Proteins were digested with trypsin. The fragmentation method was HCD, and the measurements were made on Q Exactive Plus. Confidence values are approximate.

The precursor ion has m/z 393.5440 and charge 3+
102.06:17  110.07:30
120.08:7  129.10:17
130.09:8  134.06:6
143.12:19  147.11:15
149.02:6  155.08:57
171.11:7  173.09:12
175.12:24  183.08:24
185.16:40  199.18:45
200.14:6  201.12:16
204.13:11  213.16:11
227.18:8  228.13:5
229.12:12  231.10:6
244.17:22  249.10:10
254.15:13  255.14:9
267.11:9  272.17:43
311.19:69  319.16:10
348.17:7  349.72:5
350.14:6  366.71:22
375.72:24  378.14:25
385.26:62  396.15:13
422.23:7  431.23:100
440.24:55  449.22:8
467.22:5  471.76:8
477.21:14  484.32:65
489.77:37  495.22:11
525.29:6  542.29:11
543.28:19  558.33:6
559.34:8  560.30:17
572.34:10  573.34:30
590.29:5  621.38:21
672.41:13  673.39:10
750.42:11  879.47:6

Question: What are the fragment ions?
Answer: 175.12 -> y1; 272.17 -> y2; 385.26 -> y3; 484.32 -> y4; 621.38 -> y5; 311.19 -> y5 2+; 750.42 -> y6; 375.72 -> y6 2+; 879.47 -> y7; 440.24 -> y7 2+; 489.77 -> y8 2+; 525.29 -> y9 2+; 255.14 -> y2-NH3; 366.71 -> y6-H2O 2+; 431.23 -> y7-H2O 2+; 183.08 -> b2-H2O; 102.06 -> a1; 173.09 -> a2; 143.12 -> AV-CO internal; 171.11 -> AV internal; 185.16 -> VL-CO internal; 201.12 -> VE-CO internal; 213.16 -> VL internal; 229.12 -> VE internal; 249.10 -> EH-H2O internal; 267.11 -> EH internal; 378.14 -> EEH-H2O internal; 396.15 -> EEH internal; 495.22 -> VEEH internal; 110.07 -> immonium H

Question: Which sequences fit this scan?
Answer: EAVEEHVLPR
Assignment confidence: 0.99

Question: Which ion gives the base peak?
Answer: Peak m/z 431.23 -> y7-H2O 2+: the last 7 residues (EEHVLPR), charge 2+ after loss of water.

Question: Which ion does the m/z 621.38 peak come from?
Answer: Ion: y5. m/z: 621.38. Corresponds to the last 5 residues (HVLPR), charge 1+.

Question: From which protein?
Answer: Uncharacterized protein (AXG93_4123s1070, A0A176WM06), residues 237 to 246 (not unique: other genes encoding it, 1).